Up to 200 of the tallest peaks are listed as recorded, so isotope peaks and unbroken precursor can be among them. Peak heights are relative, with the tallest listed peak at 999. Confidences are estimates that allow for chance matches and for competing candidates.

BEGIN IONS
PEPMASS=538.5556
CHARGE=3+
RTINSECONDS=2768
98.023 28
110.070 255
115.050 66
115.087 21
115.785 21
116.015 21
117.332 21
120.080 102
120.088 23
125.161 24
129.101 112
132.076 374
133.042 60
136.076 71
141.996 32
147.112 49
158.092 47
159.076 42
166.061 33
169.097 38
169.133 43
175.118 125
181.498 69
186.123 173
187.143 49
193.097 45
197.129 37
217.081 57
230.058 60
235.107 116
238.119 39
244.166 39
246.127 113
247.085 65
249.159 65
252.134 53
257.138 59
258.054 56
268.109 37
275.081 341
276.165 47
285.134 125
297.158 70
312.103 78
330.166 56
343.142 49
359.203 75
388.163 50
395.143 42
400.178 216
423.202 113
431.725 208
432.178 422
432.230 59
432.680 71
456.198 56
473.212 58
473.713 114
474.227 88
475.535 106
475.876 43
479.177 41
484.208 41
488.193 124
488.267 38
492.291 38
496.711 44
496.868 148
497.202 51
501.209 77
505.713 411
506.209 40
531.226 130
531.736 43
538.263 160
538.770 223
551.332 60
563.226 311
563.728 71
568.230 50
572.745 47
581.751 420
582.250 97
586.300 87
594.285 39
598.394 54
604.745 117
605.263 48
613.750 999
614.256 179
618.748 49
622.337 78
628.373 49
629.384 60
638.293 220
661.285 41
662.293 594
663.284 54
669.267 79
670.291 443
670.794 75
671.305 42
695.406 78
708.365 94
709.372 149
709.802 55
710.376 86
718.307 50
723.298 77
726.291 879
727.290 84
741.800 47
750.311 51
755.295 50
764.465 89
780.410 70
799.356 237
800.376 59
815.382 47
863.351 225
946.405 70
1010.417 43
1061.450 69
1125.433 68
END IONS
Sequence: NC(cam)LTDFHGMDM(ox)TR (95%)
Formula: C64H100N20O23S3
Intensity explained: 62%
Cleavages seen: 11 of 12
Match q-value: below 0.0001
Species: Toxoplasma gondii
Stretches of unproven order: M9-D10
Assigned peaks: y1 175.118; y2 276.165; y3 423.202; y5 669.267; y6 726.291; y7 863.351; y7^2+ 432.178; y8 1010.417; y8^2+ 505.713; y9 1125.433; y9^2+ 563.226; y10^2+ 613.750; y11^2+ 670.291; y12^2+ 750.311; b2 275.081; b3 388.163; y1-17 158.092; y3-64 359.203; y4-64 474.227; y6-64 662.293; y7-64 799.356; y7-64^2+ 400.178; y8-64^2+ 473.713; y8-18^2+ 496.711; y9-64 1061.450; y9-64^2+ 531.226; y10-64^2+ 581.751; y10-18^2+ 604.745; y11-64^2+ 638.293; y11-18^2+ 661.285; y12-64^2+ 718.307; y12-17^2+ 741.800; b2-17 258.054; a2 247.085; internal TD 217.081; internal FH-28 257.138; internal FH 285.134; internal LTD 330.166; internal TDFH 501.209; imm H 110.070; imm F 120.080; imm C(cam) 133.042; y7^2+ isotope 432.680; y9^2+ isotope 563.728; y10-64^2+ isotope 582.250; y10^2+ isotope 614.256; y11^2+ isotope 670.794; y6 isotope 727.290

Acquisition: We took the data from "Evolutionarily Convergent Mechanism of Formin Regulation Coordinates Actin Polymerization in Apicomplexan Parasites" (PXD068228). Derived from Toxoplasma gondii ME49. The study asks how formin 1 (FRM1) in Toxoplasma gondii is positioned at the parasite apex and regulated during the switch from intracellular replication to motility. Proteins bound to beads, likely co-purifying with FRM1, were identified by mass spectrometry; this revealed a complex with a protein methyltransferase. Experimental condition: strain: ME49; extract: in-gel tryptic digest. The sample was digested using trypsin. Data were collected on Orbitrap Eclipse.